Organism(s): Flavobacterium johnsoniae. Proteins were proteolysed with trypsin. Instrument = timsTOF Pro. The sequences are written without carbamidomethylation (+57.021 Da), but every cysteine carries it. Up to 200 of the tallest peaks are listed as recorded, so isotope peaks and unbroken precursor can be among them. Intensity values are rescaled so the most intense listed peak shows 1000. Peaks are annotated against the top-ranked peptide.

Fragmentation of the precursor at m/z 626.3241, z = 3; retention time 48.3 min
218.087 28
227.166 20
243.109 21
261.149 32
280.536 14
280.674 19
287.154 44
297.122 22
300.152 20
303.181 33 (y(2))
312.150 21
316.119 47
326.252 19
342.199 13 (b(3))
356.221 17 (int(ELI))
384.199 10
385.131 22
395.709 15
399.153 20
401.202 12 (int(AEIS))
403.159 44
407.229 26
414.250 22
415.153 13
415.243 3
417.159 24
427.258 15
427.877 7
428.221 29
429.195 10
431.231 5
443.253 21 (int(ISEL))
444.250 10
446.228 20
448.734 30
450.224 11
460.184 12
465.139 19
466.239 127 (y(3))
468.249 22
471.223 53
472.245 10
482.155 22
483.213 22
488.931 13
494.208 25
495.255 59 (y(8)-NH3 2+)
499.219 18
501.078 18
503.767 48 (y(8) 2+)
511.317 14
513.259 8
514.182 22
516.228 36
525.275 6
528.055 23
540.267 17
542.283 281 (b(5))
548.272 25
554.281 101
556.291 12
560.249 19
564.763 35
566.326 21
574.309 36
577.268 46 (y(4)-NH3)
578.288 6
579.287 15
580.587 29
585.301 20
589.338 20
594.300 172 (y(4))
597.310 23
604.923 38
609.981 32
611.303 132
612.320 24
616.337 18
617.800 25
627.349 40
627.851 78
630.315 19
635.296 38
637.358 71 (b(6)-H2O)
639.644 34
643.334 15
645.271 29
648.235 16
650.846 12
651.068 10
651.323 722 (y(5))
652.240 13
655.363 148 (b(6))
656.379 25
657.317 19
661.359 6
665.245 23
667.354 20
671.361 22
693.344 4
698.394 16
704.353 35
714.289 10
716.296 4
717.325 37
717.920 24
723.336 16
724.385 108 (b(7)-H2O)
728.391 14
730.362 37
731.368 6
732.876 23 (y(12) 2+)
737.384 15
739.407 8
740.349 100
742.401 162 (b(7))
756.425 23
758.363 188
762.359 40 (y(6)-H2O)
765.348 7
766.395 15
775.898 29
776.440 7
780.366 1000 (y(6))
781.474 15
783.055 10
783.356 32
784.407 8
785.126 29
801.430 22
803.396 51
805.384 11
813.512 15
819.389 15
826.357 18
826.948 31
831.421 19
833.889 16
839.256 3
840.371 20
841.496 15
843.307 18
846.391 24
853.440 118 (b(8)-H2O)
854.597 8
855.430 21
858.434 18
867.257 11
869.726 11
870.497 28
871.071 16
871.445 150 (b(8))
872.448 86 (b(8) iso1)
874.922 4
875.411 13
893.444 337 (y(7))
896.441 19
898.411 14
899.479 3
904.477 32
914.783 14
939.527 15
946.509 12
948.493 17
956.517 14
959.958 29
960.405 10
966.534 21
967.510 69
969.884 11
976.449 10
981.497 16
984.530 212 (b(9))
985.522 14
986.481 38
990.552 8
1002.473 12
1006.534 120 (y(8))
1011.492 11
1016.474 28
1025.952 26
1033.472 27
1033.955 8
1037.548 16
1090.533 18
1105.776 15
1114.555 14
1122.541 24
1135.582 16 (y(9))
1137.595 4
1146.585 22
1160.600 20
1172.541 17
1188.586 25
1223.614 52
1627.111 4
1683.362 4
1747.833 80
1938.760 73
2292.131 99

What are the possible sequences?
IIDAEISELIEGQYQR
Probability correct: 99%

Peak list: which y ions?
y2, y3, y4, y5, y6, y7, y8, y9 and y12.

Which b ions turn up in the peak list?
b3, b5, b6, b7, b8 and b9.

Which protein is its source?
ATP-dependent zinc metalloprotease FtsH (ftsH, A5FGN4), residues 578 to 593.

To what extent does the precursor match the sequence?
m/z calculated: 626.3265. Resulting error: -3.9 ppm.